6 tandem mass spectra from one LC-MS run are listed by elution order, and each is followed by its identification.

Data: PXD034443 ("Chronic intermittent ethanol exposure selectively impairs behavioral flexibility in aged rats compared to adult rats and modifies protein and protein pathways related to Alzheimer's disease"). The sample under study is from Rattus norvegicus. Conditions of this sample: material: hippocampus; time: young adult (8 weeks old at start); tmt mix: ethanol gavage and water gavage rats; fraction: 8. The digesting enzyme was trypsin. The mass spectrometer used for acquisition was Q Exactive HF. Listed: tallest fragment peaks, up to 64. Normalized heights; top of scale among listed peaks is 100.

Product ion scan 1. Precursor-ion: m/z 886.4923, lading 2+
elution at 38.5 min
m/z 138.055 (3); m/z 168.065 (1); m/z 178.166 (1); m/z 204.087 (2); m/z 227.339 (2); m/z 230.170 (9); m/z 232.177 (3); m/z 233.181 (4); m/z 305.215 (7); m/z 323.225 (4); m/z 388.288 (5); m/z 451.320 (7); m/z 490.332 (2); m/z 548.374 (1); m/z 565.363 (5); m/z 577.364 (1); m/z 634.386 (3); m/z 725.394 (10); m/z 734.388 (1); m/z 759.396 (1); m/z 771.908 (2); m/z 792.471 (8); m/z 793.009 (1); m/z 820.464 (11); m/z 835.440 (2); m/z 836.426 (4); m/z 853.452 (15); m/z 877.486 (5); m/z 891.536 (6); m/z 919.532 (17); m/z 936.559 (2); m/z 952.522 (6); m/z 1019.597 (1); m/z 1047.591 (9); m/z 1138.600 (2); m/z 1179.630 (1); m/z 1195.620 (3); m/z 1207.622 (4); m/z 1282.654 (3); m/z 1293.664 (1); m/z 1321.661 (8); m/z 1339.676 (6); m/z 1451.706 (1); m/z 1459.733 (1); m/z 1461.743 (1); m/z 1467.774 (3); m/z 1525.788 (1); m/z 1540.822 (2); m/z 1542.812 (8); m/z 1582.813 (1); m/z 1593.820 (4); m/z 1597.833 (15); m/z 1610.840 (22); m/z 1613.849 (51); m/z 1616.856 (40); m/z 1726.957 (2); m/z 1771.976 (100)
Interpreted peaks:
  451.32 y1 +K(tmtpro)
  565.36 y2 +N
  725.39 y3 +C(cam)
  853.45 y4 +Q
  952.52 y5 +V
  1138.60 y6 +W
  1195.62 y7 +G
  1282.65 y8 +S
  1339.68 y9 +G
  490.33 b2 +K(tmtpro)G
  577.36 b3 +S
  634.39 b4 +G
  820.46 b5 +W
  919.53 b6 +V
  1047.59 b7 +Q
  1207.62 b8 +C(cam)
  1321.66 b9 +N
  835.44 y4-H2O
  836.43 y4-NH3
  792.47 a5
  891.54 a6
  1019.60 a7
  1179.63 a8
  1293.66 a9
  877.49 prec-H2O^2
  1771.98 prec
  305.22 tag ion
Rank 1: K(tmtpro)GSGWVQC(cam)NK(tmtpro) 0.95 / (tmtpro)-KGSGWVQC(cam)NK(tmtpro) 0.05
Elemental formula: C65[13C]14H128N18[15N]4O21S
Organism: Rattus norvegicus

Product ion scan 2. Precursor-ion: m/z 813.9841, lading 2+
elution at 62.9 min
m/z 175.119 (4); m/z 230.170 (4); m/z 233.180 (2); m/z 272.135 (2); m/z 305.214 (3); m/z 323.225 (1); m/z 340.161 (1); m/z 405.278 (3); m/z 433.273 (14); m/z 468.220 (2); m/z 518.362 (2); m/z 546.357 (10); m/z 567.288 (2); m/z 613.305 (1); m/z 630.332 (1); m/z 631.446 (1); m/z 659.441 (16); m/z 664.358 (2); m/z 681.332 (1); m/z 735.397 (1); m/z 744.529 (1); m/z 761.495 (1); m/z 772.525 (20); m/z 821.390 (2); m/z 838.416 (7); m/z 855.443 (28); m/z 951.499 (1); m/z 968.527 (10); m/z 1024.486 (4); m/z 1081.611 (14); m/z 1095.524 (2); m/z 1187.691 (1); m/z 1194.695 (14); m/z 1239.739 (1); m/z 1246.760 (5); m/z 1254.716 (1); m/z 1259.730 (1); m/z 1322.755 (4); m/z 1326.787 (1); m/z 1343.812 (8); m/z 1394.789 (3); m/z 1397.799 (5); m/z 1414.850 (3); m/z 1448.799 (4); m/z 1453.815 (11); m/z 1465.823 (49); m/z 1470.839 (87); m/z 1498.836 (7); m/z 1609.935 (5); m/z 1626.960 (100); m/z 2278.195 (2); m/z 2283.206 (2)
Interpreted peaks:
  175.12 y1 +R
  630.33 y5
  855.44 y7 +PQ
  968.53 y8 +I
  1081.61 y9 +I
  1194.70 y10 +I
  433.27 b1 +(tmtpro)-Q
  546.36 b2 +I
  659.44 b3 +I
  772.53 b4 +I
  1239.74 b8
  272.14 y2-NH3
  613.31 y5-NH3
  838.42 y7-NH3
  951.50 y8-NH3
  405.28 a1
  518.36 a2
  631.45 a3
  744.53 a4
  1626.96 prec
  340.16 PQN internal
  468.22 PQNQ internal
  567.29 PQNQV internal
  681.33 PQNQVN internal
  305.21 tag ion
Rank 1: (tmtpro)-QIIIPQNQVNR 0.99
Elemental formula: C65[13C]7H124N20[15N]2O20
Termini: one end was not made by the enzyme

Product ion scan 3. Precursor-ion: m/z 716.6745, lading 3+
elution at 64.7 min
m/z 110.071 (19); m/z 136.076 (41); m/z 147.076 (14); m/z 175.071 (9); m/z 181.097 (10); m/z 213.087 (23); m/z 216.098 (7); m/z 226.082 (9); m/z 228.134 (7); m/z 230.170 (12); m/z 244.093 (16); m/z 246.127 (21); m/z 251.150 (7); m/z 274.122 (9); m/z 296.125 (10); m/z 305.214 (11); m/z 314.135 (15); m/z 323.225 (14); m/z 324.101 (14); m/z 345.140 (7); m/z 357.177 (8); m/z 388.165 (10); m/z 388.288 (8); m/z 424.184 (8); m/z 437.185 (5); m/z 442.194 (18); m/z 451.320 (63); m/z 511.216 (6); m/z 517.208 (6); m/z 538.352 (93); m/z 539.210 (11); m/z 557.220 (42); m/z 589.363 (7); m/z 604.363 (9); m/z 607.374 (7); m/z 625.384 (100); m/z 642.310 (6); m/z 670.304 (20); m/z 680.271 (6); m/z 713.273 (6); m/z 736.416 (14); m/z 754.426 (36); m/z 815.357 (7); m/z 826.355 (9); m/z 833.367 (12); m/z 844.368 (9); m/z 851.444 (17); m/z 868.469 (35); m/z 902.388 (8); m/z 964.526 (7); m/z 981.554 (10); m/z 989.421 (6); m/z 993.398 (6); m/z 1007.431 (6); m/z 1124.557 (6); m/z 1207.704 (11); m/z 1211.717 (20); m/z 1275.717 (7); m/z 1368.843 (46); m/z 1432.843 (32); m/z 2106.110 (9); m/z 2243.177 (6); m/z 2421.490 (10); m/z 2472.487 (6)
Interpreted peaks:
  451.32 y1 +K(tmtpro)
  538.35 y2 +S
  625.38 y3 +S
  754.43 y4 +E
  868.47 y5 +N
  981.55 y6 +L
  175.07 b2 +SS
  844.37 b8
  1007.43 b9 +Y
  607.37 y3-H2O
  736.42 y4-H2O
  851.44 y5-NH3
  964.53 y6-NH3
  1124.56 y7-NH3
  713.27 b7-H2O
  826.36 b8-H2O
  989.42 b9-H2O
  147.08 a2
  213.09 PD internal
  216.10 QD-CO internal
  228.13 LN internal
  244.09 QD internal
  246.13 C(cam)L-CO internal
  274.12 C(cam)L internal
  296.13 PDT-H2O internal
  314.14 PDT internal
  324.10 YC(cam) internal
  345.14 DTQ internal
  357.18 QDL internal
  388.17 C(cam)LN internal
  437.19 LYC(cam) internal
  442.19 PDTQ internal
  517.21 C(cam)LNE internal
  557.22 PDTQD internal
  670.30 PDTQDL internal
  136.08 immonium Y
  305.21 tag ion
Rank 1: SSPDTQDLYC(cam)LNESSK(tmtpro) 0.99
Elemental formula: C83[13C]7H143N21[15N]2O35S

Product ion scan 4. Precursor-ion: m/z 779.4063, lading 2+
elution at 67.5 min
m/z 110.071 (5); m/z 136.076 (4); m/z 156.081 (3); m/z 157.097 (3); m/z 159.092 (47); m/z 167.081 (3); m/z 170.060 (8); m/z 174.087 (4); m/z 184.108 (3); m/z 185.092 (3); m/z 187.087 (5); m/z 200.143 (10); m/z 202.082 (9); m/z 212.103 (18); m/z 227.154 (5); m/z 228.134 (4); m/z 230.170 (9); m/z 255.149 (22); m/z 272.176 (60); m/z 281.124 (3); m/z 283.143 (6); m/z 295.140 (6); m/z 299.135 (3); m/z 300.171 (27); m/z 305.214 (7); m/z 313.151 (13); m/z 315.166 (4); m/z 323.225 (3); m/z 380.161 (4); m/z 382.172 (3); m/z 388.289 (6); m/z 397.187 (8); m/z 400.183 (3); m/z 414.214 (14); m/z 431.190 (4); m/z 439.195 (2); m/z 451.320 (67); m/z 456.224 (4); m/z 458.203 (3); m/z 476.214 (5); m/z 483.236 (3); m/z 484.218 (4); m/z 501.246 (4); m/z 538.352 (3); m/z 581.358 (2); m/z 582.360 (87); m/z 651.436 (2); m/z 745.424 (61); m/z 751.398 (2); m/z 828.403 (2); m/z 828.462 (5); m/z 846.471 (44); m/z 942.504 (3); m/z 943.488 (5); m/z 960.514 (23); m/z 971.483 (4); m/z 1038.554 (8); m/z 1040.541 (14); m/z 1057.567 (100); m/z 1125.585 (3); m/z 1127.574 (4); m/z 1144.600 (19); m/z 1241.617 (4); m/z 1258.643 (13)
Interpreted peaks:
  451.32 y1 +K(tmtpro)
  582.36 y2 +M
  745.42 y3 +Y
  846.47 y4 +T
  960.51 y5 +N
  1057.57 y6 +P
  1144.60 y7 +S
  1258.64 y8 +N
  300.17 b2 +WL
  414.21 b3 +N
  501.25 b4 +S
  828.46 y4-H2O
  942.50 y5-H2O
  943.49 y5-NH3
  1040.54 y6-NH3
  1127.57 y7-NH3
  1241.62 y8-NH3
  397.19 b3-NH3
  483.24 b4-H2O
  484.22 b4-NH3
  272.18 a2
  157.10 SP-CO internal
  167.08 SP-H2O internal
  174.09 NS-CO internal
  184.11 PN-CO internal
  185.09 SP internal
  202.08 NS internal
  212.10 PN internal
  228.13 LN internal
  281.12 NSP-H2O internal
  295.14 PNT-H2O internal
  299.14 NSP internal
  313.15 PNT internal
  315.17 LNS internal
  400.18 SPNT internal
  476.21 PNTY internal
  136.08 immonium Y
  159.09 immonium W
  305.21 tag ion
Rank 1: WLNSPNTYMK(tmtpro) 0.99
Elemental formula: C65[13C]7H109N15[15N]2O19S
Organism: Rattus norvegicus

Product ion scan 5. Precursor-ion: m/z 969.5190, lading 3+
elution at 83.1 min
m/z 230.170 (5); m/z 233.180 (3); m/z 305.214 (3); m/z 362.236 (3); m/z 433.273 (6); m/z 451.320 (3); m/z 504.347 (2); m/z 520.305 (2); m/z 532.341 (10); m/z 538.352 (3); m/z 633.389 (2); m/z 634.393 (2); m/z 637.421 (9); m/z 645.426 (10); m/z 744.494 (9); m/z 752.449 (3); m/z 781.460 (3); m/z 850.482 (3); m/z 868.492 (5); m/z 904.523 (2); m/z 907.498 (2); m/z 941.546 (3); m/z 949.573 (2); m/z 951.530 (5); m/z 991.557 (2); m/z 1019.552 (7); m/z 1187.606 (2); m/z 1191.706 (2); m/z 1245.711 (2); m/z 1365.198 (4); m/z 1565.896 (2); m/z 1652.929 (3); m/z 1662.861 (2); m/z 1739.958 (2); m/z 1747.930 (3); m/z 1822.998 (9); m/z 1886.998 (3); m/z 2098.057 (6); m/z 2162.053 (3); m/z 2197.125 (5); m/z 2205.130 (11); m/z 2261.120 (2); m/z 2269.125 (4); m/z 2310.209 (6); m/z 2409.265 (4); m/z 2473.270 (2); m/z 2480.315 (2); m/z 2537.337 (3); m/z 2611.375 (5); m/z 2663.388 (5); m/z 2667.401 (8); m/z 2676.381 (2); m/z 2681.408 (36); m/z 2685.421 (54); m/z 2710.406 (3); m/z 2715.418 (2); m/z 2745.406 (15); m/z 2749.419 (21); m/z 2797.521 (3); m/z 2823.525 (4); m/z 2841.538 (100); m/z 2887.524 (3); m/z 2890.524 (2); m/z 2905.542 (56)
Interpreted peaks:
  451.32 y1 +K(tmtpro)
  538.35 y2 +S
  637.42 y3 +V
  752.45 y4 +D
  1191.71 y8
  1565.90 y11 +NFL
  1652.93 y12 +S
  1739.96 y13 +S
  1887.00 y14 +M(ox)
  2162.05 y16 +C(cam)D
  2261.12 y17 +V
  1187.61 y18^2 +L
  2473.27 y19 +V
  362.24 b1 +(tmtpro)-G
  433.27 b2 +A
  532.34 b3 +V
  645.43 b4 +L
  744.49 b5 +V
  904.52 b6 +C(cam)
  1019.55 b7 +D
  2269.13 b18
  1823.00 y14-CH4SO
  2098.06 y16-CH4SO
  2197.13 y17-CH4SO
  2310.21 y18-CH4SO
  2409.27 y19-CH4SO
  2480.32 y20-CH4SO
  2205.13 b18-CH4SO
  504.35 a3
  991.56 a7
  2905.54 prec
  305.21 tag ion
Rank 1: (tmtpro)-GAVLVC(cam)DM(ox)SSNFLSRPVDVSK(tmtpro) at M+1 0.99
Elemental formula: C113[13C]14H211N29[15N]4O39S2
Organism: Rattus norvegicus

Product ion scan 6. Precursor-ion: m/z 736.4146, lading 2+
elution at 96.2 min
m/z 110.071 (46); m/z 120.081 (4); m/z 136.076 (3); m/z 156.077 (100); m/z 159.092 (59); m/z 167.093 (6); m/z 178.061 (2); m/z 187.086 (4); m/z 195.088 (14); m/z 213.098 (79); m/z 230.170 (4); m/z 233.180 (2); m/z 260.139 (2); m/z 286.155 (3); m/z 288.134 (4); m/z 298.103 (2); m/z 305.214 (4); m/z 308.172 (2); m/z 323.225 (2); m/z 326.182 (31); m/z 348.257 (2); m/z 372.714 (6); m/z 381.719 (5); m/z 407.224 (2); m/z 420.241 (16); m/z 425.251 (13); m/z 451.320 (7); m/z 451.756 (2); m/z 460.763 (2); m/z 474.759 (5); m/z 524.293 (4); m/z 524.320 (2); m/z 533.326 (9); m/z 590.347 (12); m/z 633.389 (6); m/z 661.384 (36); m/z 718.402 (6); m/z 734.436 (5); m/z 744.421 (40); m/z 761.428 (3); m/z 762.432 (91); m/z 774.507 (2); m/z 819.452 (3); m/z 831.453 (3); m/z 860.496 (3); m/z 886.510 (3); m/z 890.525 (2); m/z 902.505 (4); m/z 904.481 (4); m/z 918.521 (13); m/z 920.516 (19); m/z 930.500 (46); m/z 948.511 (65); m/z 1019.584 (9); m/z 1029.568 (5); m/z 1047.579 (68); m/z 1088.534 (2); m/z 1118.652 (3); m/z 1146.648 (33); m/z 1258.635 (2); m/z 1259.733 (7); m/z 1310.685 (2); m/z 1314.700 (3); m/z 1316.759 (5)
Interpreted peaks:
  156.08 y1 +H
  213.10 y2 +G
  326.18 y3 +L
  425.25 y4 +V
  524.32 y5 +V
  420.24 b1 +(tmtpro)-D
  533.33 b2 +L
  590.35 b3 +G
  661.38 b4 +A
  762.43 b5 +T
  948.51 b6 +W
  1047.58 b7 +V
  1146.65 b8 +V
  1259.73 b9 +L
  1316.76 b10 +G
  195.09 y2-H2O
  308.17 y3-H2O
  744.42 b5-H2O
  930.50 b6-H2O
  1029.57 b7-H2O
  633.39 a4
  734.44 a5
  920.52 a6
  1019.58 a7
  1118.65 a8
  260.14 TW-CO internal
  286.16 WV internal
  288.13 TW internal
  110.07 immonium H
  159.09 immonium W
  305.21 tag ion
Rank 1: (tmtpro)-DLGATWVVLGH 0.99
Elemental formula: C62[13C]7H107N15[15N]2O18
Termini: one end was not made by the enzyme